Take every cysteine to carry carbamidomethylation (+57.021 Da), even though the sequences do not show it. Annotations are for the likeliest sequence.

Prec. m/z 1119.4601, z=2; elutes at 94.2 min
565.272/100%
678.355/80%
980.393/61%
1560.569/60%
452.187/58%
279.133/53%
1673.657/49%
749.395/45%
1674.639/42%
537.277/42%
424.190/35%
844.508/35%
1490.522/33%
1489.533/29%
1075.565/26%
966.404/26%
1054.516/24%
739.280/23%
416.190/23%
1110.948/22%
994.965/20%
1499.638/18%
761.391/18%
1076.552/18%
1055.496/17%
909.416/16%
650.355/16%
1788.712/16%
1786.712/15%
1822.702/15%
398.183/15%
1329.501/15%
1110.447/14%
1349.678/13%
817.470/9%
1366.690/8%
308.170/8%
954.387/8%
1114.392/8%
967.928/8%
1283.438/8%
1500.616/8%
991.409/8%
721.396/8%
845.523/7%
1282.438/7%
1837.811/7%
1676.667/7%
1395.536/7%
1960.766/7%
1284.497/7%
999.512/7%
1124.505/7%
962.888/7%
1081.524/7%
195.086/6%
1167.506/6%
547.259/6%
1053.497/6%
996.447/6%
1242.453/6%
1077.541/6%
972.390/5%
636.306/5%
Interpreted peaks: y2 +PY (279.133), y3 +H (416.190), y5 +CY (739.280), y7 +SQ (954.387), y8 +C (1114.392), y9 +Q (1242.453), y10 +S (1329.501), y11 +C (1489.533), y12 +A (1560.569), y13 +L (1673.657), y14 +L (1786.712), b5 (452.187), b6 +L (565.272), b7 +L (678.355), b8 +A (749.395), b9 +C (909.416), b10 +S (996.447), b11 +Q (1124.505), b14 +CSQ (1499.638), b16 +CY (1822.702), b17²⁺ +H (980.393), y3-H2O (398.183), b6-H2O (547.259), a5 (424.190), a6 (537.277), a7 (650.355), a8 (721.396), parent-H2O²⁺ (1110.447), parent-NH3²⁺ (1110.948), int GH (195.086), int GHL (308.170)
Call: GAEGHLLACSQCSQCYHPY
Probability: 99%
Other candidates: none close
Theoretical neutral mass: 2236.9088 Da | Mass error: -1.4 ppm | Matched intensity: 67% | Bonds covered: 11 of 18 | From protein: Histone-lysine N-methyltransferase 2D (KMT2D, O14686) | Position in protein: 1389-1407 | Organism: Homo sapiens | Precursor neutral mass: 2236.906 Da | Residues the ladder does not order: G1-H5, S13-Q14, C15-Y16, P18-Y19

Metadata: The sample analysed here came from Homo sapiens. The sample: strain: K562; treatment: none (nuclear proteome); extract: nuclear extract, FASP digest; method: label-free, SAX fractionation; fraction: SAX pH 8. Frag. method: HCD.